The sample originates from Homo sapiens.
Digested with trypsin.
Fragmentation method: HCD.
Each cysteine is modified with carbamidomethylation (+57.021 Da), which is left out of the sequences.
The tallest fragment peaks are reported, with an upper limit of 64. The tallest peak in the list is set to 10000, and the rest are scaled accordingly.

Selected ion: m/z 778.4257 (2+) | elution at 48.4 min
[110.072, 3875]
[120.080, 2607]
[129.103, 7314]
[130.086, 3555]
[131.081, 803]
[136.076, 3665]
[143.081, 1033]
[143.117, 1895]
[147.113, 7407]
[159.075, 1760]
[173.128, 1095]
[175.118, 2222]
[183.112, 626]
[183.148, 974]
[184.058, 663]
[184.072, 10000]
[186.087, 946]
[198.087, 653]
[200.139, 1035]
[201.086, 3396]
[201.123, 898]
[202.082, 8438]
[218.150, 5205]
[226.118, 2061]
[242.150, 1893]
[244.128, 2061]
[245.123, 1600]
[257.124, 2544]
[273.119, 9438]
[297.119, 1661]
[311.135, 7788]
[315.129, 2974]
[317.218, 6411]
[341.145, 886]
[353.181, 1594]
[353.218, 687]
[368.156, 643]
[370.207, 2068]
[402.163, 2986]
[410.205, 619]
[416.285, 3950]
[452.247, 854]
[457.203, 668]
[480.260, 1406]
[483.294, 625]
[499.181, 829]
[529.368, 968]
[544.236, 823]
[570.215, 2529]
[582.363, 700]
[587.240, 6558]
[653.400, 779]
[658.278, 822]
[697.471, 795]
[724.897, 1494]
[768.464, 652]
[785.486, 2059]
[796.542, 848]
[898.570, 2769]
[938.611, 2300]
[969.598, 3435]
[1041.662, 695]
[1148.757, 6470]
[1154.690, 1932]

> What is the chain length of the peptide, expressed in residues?
It has 15 residues.

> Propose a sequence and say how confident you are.
(+43.01)-SAAENAALQQLVVAK
Probability correct: 99%

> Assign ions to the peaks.
147.113 (y1), 218.150 (y2), 317.218 (y3), 416.285 (y4), 529.368 (y5), 785.486 (y7), 898.570 (y8), 969.598 (y9), 1154.690 (y11), 202.082 (b2), 273.119 (b3), 402.163 (b4), 587.240 (b6), 658.278 (b7), 129.103 (y1-H2O), 130.086 (y1-NH3), 200.139 (y2-H2O), 201.123 (y2-NH3), 768.464 (y7-NH3), 184.072 (b2-H2O), 499.181 (b5-NH3), 570.215 (b6-NH3), 245.123 (a3), 143.081 (internal AA), 186.087 (internal NA), 201.086 (internal AE), 242.150 (internal LQ), 257.124 (internal QQ), 297.119 (internal AEN-H2O), 315.129 (internal AEN), 370.207 (internal LQQ), 483.294 (internal LQQL)

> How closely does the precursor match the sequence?
A theoretical m/z of 778.4256 puts the error at +0.2 ppm.

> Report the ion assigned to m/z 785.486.
Peak m/z 785.486 -> y7: the last 7 residues (QQLVVAK), charge 1+.

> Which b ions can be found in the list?
b2, b3, b4, b6 and b7.

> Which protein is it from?
Pulmonary surfactant-associated protein D (SFTPD, P35247), residues 293 to 307.